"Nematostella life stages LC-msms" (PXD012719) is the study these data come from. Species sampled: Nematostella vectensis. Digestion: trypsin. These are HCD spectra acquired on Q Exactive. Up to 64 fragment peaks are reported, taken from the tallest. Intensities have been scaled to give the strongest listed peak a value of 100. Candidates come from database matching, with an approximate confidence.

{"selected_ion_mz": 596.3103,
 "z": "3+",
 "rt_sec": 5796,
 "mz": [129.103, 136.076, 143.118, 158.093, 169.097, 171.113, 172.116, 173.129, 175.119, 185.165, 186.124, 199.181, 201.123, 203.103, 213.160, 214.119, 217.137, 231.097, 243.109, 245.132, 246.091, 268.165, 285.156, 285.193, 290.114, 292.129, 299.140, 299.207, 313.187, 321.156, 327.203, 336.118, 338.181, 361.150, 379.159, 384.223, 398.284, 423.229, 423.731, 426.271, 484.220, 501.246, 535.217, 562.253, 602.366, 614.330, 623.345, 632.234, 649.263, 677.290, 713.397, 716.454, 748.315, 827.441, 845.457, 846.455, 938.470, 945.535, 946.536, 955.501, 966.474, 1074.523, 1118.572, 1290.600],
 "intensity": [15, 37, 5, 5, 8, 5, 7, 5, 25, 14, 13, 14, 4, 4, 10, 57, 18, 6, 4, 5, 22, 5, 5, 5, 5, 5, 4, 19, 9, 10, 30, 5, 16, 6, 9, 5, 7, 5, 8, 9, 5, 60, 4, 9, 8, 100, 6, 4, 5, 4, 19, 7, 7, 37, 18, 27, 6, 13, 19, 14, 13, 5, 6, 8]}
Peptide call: GGVIVAN(deam)GYQNVIYYR (fairly high)
Modifications: deamidation on N7 | Chemical formula: C82H123N21O24 | Calculated monoisotopic mass: 1785.9050 Da | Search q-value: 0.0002 | Protein match: 3-keto-disaccharide hydrolase domain-containing protein (NEMVEDRAFT_v1g246689, A7SQ30) | Residues: 544-559 | Organism: Nematostella vectensis | Precursor neutral mass: 1785.909 Da | Order not fixed by the main ion series: G1-V3, A6-G8
Ion assignments: 136.076 -> Imm-Y; 143.118 -> VA-CO internal; 158.093 -> y1-NH3; 171.113 -> VA internal; 175.119 -> y1; 185.165 -> VI-CO internal; 186.124 -> a3; 213.160 -> VI internal; 214.119 -> b3; 243.109 -> QN internal; 292.129 -> YQ internal; 299.207 -> a4; 321.156 -> y2-NH3; 327.203 -> b4; 336.118 -> N(deam)GY internal; 338.181 -> y2; 426.271 -> b5; 484.220 -> y3-NH3; 501.246 -> y3; 614.330 -> y4; 713.397 -> y5; 827.441 -> y6; 938.470 -> y7-NH3; 955.501 -> y7; 1074.523 -> b11; 1118.572 -> y8